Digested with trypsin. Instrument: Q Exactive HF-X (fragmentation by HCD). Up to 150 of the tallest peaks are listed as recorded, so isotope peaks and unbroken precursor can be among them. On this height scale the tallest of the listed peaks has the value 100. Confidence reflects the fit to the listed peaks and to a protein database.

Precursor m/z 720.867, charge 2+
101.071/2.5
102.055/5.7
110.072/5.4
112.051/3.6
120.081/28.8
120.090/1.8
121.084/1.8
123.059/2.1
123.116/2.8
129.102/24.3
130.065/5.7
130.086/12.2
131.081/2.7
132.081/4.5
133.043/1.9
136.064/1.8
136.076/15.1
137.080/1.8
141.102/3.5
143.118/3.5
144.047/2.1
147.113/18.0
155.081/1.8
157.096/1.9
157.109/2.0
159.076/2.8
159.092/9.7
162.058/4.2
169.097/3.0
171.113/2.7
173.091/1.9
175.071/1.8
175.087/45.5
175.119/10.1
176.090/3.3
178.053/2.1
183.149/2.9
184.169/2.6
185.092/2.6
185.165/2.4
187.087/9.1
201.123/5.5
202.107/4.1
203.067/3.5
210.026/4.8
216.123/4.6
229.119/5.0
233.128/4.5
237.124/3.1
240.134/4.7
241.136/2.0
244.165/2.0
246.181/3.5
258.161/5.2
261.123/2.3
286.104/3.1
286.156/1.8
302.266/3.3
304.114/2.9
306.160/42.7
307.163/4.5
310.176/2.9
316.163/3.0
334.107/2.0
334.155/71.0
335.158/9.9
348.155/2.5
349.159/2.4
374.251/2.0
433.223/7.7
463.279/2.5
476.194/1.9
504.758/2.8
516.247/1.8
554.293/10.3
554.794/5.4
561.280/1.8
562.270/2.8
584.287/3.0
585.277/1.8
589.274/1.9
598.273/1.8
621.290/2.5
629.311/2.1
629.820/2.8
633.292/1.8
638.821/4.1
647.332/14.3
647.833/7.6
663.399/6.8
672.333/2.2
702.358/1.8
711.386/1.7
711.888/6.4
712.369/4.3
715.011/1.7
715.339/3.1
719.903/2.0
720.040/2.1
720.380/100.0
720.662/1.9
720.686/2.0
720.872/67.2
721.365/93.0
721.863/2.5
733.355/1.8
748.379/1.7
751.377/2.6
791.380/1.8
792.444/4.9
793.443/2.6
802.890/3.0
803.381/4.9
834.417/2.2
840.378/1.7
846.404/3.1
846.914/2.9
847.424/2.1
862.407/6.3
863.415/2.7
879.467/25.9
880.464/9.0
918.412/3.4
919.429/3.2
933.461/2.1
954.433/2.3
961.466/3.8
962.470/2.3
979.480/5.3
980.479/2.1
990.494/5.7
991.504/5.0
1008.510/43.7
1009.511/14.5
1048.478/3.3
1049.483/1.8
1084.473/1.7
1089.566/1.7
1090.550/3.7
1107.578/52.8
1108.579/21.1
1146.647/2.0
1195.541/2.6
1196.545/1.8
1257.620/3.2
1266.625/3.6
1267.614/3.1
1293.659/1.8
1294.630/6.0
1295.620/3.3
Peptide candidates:
- FWVESENRFVK [99%]
Explained intensity: 51%
Precursor neutral mass: 1439.719 Da
Order not shown by the fragments: S5-E6, N7-R8
Annotation:
102.055 → Imm-E
120.081 → Imm-F
121.084 → Imm-F isotope
129.102 → y1-H2O
130.086 → y1-NH3
147.113 → y1
159.092 → Imm-W
201.123 → internal VE-CO
229.119 → internal VE
246.181 → y2
258.161 → internal WV-CO
286.156 → internal WV
306.160 → a2
307.163 → a2 isotope
334.155 → b2
335.158 → b2 isotope
433.223 → b3
504.758 → y8++
554.293 → y9++
554.794 → y9++ isotope
562.270 → b4
589.274 → b9-H2O++
638.821 → y10-NH3++
647.332 → y10++
647.833 → y10++ isotope
663.399 → y5
720.872 → parent++
879.467 → y7
880.464 → y7 isotope
990.494 → y8-H2O
991.504 → y8-H2O isotope
1008.510 → y8
1009.511 → y8 isotope
1048.478 → b8
1049.483 → b8 isotope
1089.566 → y9-H2O
1090.550 → y9-NH3
1107.578 → y9
1108.579 → y9 isotope
1266.625 → a10
1293.659 → y10
1294.630 → b10